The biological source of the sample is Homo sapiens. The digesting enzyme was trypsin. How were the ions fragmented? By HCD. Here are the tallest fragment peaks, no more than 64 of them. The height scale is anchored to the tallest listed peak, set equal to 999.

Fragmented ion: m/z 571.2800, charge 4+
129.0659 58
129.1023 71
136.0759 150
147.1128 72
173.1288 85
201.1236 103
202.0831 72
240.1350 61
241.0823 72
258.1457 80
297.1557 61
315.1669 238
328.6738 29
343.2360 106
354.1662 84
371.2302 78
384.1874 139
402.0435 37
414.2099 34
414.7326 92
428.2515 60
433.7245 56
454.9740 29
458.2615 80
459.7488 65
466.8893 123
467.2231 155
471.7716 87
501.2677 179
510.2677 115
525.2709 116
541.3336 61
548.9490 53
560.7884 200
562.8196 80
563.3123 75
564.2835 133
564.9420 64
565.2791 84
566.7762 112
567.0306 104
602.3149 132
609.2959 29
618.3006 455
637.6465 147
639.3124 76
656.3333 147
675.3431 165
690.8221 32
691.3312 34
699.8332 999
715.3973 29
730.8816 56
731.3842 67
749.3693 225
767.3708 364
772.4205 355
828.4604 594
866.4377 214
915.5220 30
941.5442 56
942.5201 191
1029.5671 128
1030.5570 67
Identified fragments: 129.1023: y1-H2O; 136.0759: Y immonium; 147.1128: y1; 240.1350: int EK-H2O; 241.0823: b2-H2O; 258.1457: int EK; 297.1557: int GEK-H2O; 315.1669: int GEK; 354.1662: b3-H2O; 384.1874: b6-H2O^2; 414.2099: int REQ; 433.7245: b7-H2O^2; 458.2615: y4-NH3; 459.7488: y8^2; 466.8893: y12^3; 467.2231: y12^3 isotope; 510.2677: b4-H2O; 525.2709: y9^2; 560.7884: y10^2; 566.7762: precursor-H2O^4; 567.0306: precursor-H2O^4 isotope; 609.2959: y11-H2O^2; 618.3006: y11^2; 637.6465: y16^3; 639.3124: b5-H2O; 675.3431: y17^3; 690.8221: y12-H2O^2; 699.8332: y12^2; 715.3973: y6-NH3; 749.3693: y13^2; 767.3708: b6-H2O; 866.4377: b7-H2O
ID: EELREQVYDAMGEKEEAKK (confidence 99%)
PTMs: none
Chemical formula: C96H156N26O36S
Theoretical neutral mass: 2281.0896 Da
Error: +0.6 ppm
Protein match: Nuclear autoantigenic sperm protein (NASP, P49321)
Protein positions: 141-159
Neutral mass: 2281.091 Da